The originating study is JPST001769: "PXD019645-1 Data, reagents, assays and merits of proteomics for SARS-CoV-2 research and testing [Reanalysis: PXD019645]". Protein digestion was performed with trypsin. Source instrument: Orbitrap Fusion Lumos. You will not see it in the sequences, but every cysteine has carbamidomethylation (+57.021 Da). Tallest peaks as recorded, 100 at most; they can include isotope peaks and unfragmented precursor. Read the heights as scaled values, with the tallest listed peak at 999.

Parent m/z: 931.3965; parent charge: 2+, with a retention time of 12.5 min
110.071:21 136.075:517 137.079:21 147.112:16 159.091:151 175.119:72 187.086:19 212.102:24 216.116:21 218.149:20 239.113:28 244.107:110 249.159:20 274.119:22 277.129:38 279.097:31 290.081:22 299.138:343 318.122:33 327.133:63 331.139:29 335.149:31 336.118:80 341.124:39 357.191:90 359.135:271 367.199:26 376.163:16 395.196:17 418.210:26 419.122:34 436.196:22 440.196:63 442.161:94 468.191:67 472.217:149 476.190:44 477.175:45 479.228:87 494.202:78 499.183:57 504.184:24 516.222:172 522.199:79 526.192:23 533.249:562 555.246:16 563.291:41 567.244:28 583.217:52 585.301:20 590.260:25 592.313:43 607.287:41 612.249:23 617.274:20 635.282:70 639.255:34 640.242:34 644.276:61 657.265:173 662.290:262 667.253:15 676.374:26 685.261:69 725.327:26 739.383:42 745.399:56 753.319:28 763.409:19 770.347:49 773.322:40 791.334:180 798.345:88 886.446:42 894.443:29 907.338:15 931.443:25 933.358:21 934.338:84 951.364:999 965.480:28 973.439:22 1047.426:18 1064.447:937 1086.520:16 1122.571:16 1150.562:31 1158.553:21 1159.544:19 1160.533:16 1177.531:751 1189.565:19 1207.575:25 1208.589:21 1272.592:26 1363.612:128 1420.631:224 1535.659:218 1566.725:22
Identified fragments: 136.075 (Imm-Y); 137.079 (Imm-Y M+1); 159.091 (Imm-W); 175.119 (y1); 244.107 (internal GW); 274.119 (internal IC); 279.097 (internal YD); 290.081 (internal CE); 299.138 (a2); 318.122 (y2-17); 327.133 (b2); 335.149 (y2); 336.118 (internal YDG); 357.191 (internal GWL); 359.135 (internal DGW); 419.122 (internal CEE); 436.196 (y3); 442.161 (b3); 472.217 (internal DGWL); 476.190 (y7^2); 499.183 (b4); 516.222 (y4-17); 522.199 (internal YDGW); 533.249 (y4); 644.276 (y5-18); 657.265 (a5); 662.290 (y5); 667.253 (b5-18); 685.261 (b5); 770.347 (a6); 773.322 (y6-18); 791.334 (y6); 798.345 (b6); 933.358 (y7-18); 934.338 (y7-17); 951.364 (y7); 1047.426 (y8-17); 1064.447 (y8); 1177.531 (y9); 1363.612 (y10); 1420.631 (y11); 1535.659 (y12)
Ranked matches:
1. YYDGWLICEEPTCR | 99%
Modifications: only the fixed ones; Monoisotopic mass: 1860.7811 Da; Error: -1.4 ppm; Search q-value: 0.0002; Residues whose order the peaks leave open: none